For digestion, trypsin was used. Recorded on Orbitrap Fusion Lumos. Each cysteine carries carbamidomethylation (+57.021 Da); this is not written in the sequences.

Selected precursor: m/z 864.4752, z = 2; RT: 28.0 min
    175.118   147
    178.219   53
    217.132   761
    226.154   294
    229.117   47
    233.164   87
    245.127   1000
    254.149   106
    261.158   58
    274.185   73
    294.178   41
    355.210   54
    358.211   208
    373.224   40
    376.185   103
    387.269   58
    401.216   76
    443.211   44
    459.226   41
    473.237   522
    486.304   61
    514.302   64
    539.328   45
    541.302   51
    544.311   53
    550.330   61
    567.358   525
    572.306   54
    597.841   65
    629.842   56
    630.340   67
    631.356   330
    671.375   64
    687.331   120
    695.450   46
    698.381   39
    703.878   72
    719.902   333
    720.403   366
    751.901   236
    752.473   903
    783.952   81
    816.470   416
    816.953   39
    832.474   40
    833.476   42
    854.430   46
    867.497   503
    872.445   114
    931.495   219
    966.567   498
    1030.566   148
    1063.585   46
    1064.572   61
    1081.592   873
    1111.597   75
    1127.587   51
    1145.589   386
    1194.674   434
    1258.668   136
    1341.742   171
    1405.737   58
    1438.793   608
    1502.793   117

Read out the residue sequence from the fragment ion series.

The neutral mass of the precursor (m/z 864.4752, 2+) is 1726.936 Da.

y ladder from the C-terminus, baseline water + proton = 19.018:
y1 175.118: +156.100 = R
y2 274.185: +99.067 = V
y3 387.269: +113.084 = L/I
y5 631.356: +244.087 = maybe D + E, or M(+15.99) + P; order not shown
y7 816.470: +185.114 = maybe G + K; order not shown
y8 931.495: +115.025 = D
y9 1030.566: +99.071 = V
y10 1145.589: +115.023 = D
y11 1258.668: +113.079 = L/I
y12 1405.737: +147.069 = F
y13 1502.793: +97.056 = P
Between the last y ion and the whole peptide (MH+): 225.15 = maybe K + P; order not shown

The b ladder begins at 1.007 (a proton) and is read from the N-terminus:
b2 226.154: +225.147 = maybe K + P; order not shown
b ion 698.381: +472.227 = a gap (residues unknown)

The steps fix [225.147 Da]PFLDVD[185.114 Da][244.087 Da]LVR, where a mass stands for residues that they leave open. Leu and Ile weigh the same, so both are written L.

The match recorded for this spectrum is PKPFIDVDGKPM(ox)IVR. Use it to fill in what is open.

PK weighs 225.148, for the gap of 225.147.
GK weighs 185.116, for the gap of 185.114.
PM(ox) weighs 244.088, for the gap of 244.087.
Its calculated mass is 1726.944 Da, and the precursor gives 1726.936.

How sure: 95%
Ions assigned: y7-CH4SO+ 752.473; y10-CH4SO+ 1081.592; y13-CH4SO+ 1438.793; y5-CH4SO+ 567.358; int PFID 473.237; y8-CH4SO+ 867.497; y9-CH4SO+ 966.567; y11-CH4SO+ 1194.674; y7+ 816.470; y10+ 1145.589; y13-CH4SO++ isotope 720.403; y13-CH4SO++ 719.902; y5+ 631.356; b2+ 226.154; y13++ 751.901; y8+ 931.495; int PFI 358.211; y12-CH4SO+ 1341.742; y9+ 1030.566; y1+ 175.118; y11+ 1258.668; int PFIDVD 687.331; y13+ 1502.793; int FID 376.185; y2+ 274.185; y11++ isotope 630.340; y11-CH4SO++ 597.841; int KPFI 486.304; y12+ 1405.737; y3+ 387.269; y11++ 629.842; int PFIDV 572.306; y10-H2O+ 1127.587; y6-CH4SO+ 695.450; int IDVD 443.211; p-CH4SO++ 832.474; int KPF 373.224; b6+ 698.381